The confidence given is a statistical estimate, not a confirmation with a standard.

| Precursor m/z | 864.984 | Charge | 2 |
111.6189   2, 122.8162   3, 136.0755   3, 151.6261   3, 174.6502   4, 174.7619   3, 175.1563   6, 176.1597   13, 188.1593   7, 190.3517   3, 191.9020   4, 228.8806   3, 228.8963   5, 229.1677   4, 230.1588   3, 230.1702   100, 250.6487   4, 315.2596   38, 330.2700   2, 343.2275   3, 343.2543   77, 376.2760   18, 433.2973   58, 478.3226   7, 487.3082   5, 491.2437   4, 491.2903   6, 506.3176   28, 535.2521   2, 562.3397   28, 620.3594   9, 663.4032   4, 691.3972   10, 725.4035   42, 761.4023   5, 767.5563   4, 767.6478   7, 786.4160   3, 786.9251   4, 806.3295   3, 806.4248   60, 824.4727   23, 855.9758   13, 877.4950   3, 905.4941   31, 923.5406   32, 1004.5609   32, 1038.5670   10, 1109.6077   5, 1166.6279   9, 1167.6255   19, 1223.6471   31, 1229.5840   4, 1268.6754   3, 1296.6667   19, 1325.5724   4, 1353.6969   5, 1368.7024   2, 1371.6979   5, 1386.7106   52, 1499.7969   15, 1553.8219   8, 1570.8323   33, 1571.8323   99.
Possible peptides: {"(+229.16)-IYGGADVVYEGK(+229.16)": 0.99}
Modified residues: a TMT 6/10/11-plex tag on the N-terminus and a TMT 6/10/11-plex tag on K12 | Molecular formula: C74[13C]8H127N15[15N]2O23 | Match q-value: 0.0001 | Protein: Formate--tetrahydrofolate ligase (fhs, A0AAP8J335) | Position in protein: 456-467 | Protein's organism: Lacticaseibacillus rhamnosus | Precursor neutral mass: 1727.953 Da | Order not shown by the fragments: none
Interpreted peaks: 376.2760 (y(1)), 433.2973 (y(2)), 562.3397 (y(3)), 725.4035 (y(4)), 824.4727 (y(5)), 923.5406 (y(6)), 1038.5670 (y(7)), 1109.6077 (y(8)), 1166.6279 (y(9)), 1223.6471 (y(10)), 1386.7106 (y(11)), 343.2543 (b(1)), 506.3176 (b(2)), 620.3594 (b(4)), 691.3972 (b(5)), 806.4248 (b(6)), 905.4941 (b(7)), 1004.5609 (b(8)), 1167.6255 (b(9)), 1296.6667 (b(10)), 1353.6969 (b(11)), 1368.7024 (y(11)-H2O), 315.2596 (a(1)), 478.3226 (a(2)), 663.4032 (a(5)), 877.4950 (a(7)), 1268.6754 (a(10)), 855.9758 (parent-H2O(2+)), 136.0755 (imm Y), 230.1702 (tag ion)

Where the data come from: The sample analysed here came from Lacticaseibacillus rhamnosus. Recorded for this sample: strain: BS-Pro-8 (KCTC 15876BP); material: bacterial vesicles (extracellular vesicles and cell-derived vesicles, pooled); method: TMT 6-plex, nano-LC C18, Orbitrap Exploris 480; tmt channels: extracellular vesicles and cell-derived vesicles. Digest: trypsin. MS/MS fragmentation: HCD.